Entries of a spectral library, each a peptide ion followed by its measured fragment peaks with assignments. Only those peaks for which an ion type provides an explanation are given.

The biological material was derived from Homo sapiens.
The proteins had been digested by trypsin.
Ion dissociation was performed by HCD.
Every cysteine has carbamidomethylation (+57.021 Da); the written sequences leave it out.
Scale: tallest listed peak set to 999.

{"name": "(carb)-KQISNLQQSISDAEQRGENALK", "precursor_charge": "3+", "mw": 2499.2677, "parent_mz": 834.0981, "mz_array": [172.1086, 283.1408, 300.1675, 396.2278, 558.2993, 759.3795, 814.8903, 823.4204, 828.4244, 887.4401, 943.9881, 1001.0062, 1035.4977, 1044.5302, 1101.0709, 1115.5903, 1230.5925, 1317.6436], "intensity_array": [141, 670, 126, 70, 83, 210, 84, 211, 111, 249, 108, 301, 84, 999, 675, 124, 107, 212], "assignment": ["b1+", "b2-NH3+", "b2+", "b3-NH3+", "y10++", "y14++", "y15-NH3++", "y15++", "p-NH3+++", "y16++", "y17++", "y18++", "y19-H2O++", "y9+", "y20++", "y10+", "y11+", "y12+"]}
Estimated confidence: high

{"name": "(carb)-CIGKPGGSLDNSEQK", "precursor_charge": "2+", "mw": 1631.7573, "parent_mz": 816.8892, "mz_array": [186.1240, 204.0439, 257.1603, 258.1447, 275.1714, 299.2079, 317.1283, 374.1494, 527.2455, 566.2704, 605.2885, 630.3171, 658.8230, 715.3693, 720.3158, 808.3724, 920.4382, 977.4551, 1034.4744, 1113.5145, 1114.5117, 1131.5265, 1259.6359, 1299.6266, 1316.6417, 1358.5902], "intensity_array": [137, 347, 26, 106, 34, 140, 136, 95, 38, 45, 103, 31, 61, 77, 26, 110, 29, 30, 69, 65, 79, 999, 30, 22, 91, 23], "assignment": ["int GK", "b1+", "y2-H2O+", "y2-NH3+", "y2+", "int IGK", "b2+", "b3+", "int PGGSLD", "y11++", "y5+", "y12++", "y13++", "y14++", "y6+", "p-NH3++", "y8+", "y9+", "y10+", "y11-H2O+", "y11-NH3+", "y11+", "y12+", "y13-NH3+", "y13+", "b13+"]}
Estimated confidence: high

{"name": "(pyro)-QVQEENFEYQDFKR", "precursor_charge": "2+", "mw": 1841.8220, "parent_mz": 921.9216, "mz_array": [101.0715, 102.0551, 120.0819, 136.0766, 175.1194, 183.1131, 211.1078, 230.1151, 241.0827, 258.1095, 259.0922, 303.2153, 311.1727, 339.1676, 387.1524, 450.2840, 468.2099, 565.3109, 597.2534, 693.3710, 711.2941, 752.8428, 808.3632, 856.4362, 858.3612, 913.4018, 985.4787, 1132.5529, 1246.5883, 1358.6091, 1504.6704], "intensity_array": [397, 48, 74, 62, 497, 196, 194, 62, 192, 498, 191, 102, 76, 999, 82, 331, 540, 321, 110, 327, 82, 62, 58, 670, 319, 186, 481, 492, 553, 74, 96], "assignment": ["immonium Q", "immonium E", "immonium F", "immonium Y", "y1+", "a2+", "b2+", "int QE-CO", "int EE-H2O", "int QE", "int EE", "y2+", "a3+", "b3+", "int QEE", "y3+", "b4+", "y4+", "b5+", "y5+", "b6+", "y11++", "y12-NH3++", "y6+", "b7+", "p-NH3++", "y7+", "y8+", "y9+", "y10-NH3+", "y11+"]}
Estimated confidence: high

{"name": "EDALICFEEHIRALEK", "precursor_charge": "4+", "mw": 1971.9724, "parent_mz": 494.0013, "mz_array": [147.1123, 157.1338, 185.1289, 227.0660, 245.0771, 249.1238, 258.1448, 274.1211, 276.1566, 277.1183, 280.1118, 298.1035, 308.1057, 316.1137, 401.2033, 411.1880, 429.1956, 433.7640, 437.1485, 460.2787, 477.9072, 489.2790, 498.2831, 515.6013, 553.7977, 554.2997, 562.8077, 616.3787, 627.3359, 636.3416, 707.3547, 707.8454, 716.3567, 729.4607, 772.9003, 866.5282, 995.5654, 1124.5980, 1125.5942], "intensity_array": [116, 131, 82, 148, 80, 54, 90, 93, 67, 67, 243, 107, 65, 173, 54, 182, 97, 106, 51, 58, 164, 65, 155, 81, 91, 91, 365, 162, 53, 714, 105, 203, 999, 167, 164, 163, 137, 96, 122], "assignment": ["y1+", "int AL-CO", "int AL", "b2-H2O+", "b2+", "int FE-CO", "y2-H2O+", "int IC", "y2+", "int FE", "int CF-CO", "b3-H2O+", "int CF", "b3+", "a4+", "b4-H2O+", "b4+", "y7++", "int CFE", "y4+", "y11+++", "y8-H2O++", "y8++", "y12+++", "y9-H2O++", "y9-NH3++", "y9++", "y5+", "y10-H2O++", "y10++", "y11-H2O++", "y11-NH3++", "y11++", "y6+", "y12++", "y7+", "y8+", "y9+", "y9+ 13C"]}
Estimated confidence: high